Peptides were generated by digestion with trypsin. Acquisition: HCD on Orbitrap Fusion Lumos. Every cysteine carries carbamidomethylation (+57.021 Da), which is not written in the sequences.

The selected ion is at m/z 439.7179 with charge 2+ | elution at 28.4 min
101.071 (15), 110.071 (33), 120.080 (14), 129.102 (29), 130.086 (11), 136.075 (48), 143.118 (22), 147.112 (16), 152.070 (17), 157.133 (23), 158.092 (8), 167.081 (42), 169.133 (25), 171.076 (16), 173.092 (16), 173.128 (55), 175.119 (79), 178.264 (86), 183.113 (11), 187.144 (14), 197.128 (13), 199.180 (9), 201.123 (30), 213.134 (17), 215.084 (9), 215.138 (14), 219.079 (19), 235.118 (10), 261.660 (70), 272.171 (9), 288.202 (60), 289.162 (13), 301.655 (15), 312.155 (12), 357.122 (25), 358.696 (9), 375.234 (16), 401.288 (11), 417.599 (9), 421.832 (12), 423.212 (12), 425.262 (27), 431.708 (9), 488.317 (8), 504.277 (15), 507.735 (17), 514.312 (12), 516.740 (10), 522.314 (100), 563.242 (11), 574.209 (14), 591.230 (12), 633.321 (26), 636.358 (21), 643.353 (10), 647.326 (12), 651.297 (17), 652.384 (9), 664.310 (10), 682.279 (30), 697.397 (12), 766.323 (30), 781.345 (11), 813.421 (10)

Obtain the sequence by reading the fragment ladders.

With m/z 439.7179 and charge 2+, the precursor has a neutral mass of 877.421 Da.

With water plus a proton (19.018) as the starting point, the y ladder from the C-terminus reads:
y1 175.119: +156.101 = R
y2 288.202: +113.083 = L/I
y3 425.262: +137.060 = H
y4 522.314: +97.052 = P
y5 636.358: +114.044 = N
Remaining mass between the last y ion and MH+: 242.07 = an open gap

b series, reading in from the N-terminus, initial value a proton (1.007):
b? 357.122: +356.115 = an open gap
b? 591.230: +234.108 = a gap consistent with A + Y, or F + S, or H + P
Final b -> MH+ less water: 269.19 = a gap consistent with L/I + R

These steps get as far as [242.07]NPHLR, leaving the gaps open. Each L may be isoleucine.

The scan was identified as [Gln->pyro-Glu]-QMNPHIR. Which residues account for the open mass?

- [Gln->pyro-Glu]-QM: calculated 242.073, observed 242.07
The peptide's calculated mass is 877.423 Da.

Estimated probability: 0.99
Marked peaks: Imm-Q at 101.071, Imm-H at 110.071, y1-NH3 at 158.092, y1 at 175.119, a2 at 215.084, y4^2 at 261.660, y2 at 288.202, b3 at 357.122, y3 at 425.262, y4 at 522.314, a5 at 563.242, b5-NH3 at 574.209, b5 at 591.230, y5 at 636.358